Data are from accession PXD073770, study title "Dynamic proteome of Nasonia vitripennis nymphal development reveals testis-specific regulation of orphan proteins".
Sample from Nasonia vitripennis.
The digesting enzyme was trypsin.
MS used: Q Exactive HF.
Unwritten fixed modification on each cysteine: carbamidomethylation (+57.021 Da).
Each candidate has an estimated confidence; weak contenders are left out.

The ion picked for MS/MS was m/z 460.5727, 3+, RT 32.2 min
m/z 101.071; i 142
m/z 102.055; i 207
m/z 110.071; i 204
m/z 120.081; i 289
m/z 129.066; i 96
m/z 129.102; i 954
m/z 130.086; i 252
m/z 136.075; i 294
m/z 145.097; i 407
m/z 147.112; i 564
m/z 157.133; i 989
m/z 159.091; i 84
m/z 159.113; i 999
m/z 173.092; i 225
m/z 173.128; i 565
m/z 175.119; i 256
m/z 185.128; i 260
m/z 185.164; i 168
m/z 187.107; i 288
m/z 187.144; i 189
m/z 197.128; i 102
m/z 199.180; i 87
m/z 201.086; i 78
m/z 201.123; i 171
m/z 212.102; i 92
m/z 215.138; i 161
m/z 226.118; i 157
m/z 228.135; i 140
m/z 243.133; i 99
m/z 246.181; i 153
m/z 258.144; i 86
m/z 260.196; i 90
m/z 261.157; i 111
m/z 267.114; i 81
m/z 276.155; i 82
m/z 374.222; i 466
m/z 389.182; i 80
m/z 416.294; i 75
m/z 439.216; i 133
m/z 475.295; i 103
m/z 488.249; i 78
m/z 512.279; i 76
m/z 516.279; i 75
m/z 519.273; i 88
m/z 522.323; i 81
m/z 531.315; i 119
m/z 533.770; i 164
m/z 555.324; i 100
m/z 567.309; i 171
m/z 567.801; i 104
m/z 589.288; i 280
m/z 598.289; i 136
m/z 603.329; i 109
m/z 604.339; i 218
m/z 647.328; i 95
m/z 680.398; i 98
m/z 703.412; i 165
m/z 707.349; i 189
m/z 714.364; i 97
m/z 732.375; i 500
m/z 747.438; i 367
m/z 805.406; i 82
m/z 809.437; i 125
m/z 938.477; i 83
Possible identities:
* AIEGAEELKYEK 99%
PTMs: none; Calculated mass: 1378.6980 Da; Share of listed intensity explained: 36%; Bonds covered: 9 of 11
Matched peaks: {"immonium E": 102.055, "y(1)-H2O": 129.102, "y(1)-NH3": 130.086, "immonium Y": 136.075, "y(1)": 147.112, "a(2)": 157.133, "b(2)": 185.128, "y(2)-H2O": 258.144, "y(2)": 276.155, "y(3)": 439.216, "y(9)++": 533.770, "y(4)": 567.309, "y(10)-H2O++": 589.288, "y(10)++": 598.289, "y(5)": 680.398, "y(6)": 809.437, "y(7)": 938.477}